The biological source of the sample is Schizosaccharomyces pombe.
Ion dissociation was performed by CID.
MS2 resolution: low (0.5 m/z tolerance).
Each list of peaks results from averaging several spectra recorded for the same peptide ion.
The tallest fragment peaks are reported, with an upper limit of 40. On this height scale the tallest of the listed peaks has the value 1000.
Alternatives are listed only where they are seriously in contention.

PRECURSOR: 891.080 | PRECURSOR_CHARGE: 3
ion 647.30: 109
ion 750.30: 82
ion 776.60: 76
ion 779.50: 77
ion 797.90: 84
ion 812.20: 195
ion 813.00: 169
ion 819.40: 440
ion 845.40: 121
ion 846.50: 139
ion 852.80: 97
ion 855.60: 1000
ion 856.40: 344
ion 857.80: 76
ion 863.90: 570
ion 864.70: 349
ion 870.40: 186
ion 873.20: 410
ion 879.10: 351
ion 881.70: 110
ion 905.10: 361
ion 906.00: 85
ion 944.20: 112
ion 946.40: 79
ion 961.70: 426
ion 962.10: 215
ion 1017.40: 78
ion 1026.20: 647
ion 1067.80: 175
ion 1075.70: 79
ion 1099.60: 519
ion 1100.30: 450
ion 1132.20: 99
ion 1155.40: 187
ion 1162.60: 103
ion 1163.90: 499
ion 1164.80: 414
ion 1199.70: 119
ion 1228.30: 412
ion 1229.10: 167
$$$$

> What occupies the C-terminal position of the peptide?
K = lysine.

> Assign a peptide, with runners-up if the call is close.
- DTGAEM(ox)ELVSSM(ox)LLSEWLAEHYK: 0.99

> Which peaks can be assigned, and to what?
647.30,y5
750.30,b7
776.60,y19^3+
812.20,y13^2+
819.40,y21^3+
845.40,b8-18
852.80,y22^3+
855.60,y14^2+
905.10,y15^2+
946.40,y7
961.70,y16^2+
1026.20,y17^2+
1075.70,y8
1099.60,y18^2+
1162.60,y9
1163.90,y19^2+
1199.70,y20^2+
1228.30,y21^2+

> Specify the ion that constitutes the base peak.
The peak at m/z 855.60 is assigned to y14^2+, which represents the last 14 residues (SSMLLSEWLAEHYK), charge 2+.

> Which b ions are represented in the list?
b7.

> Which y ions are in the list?
y5, y7, y8, y9, y13, y14, y15, y16, y17, y18, y19, y20, y21 and y22.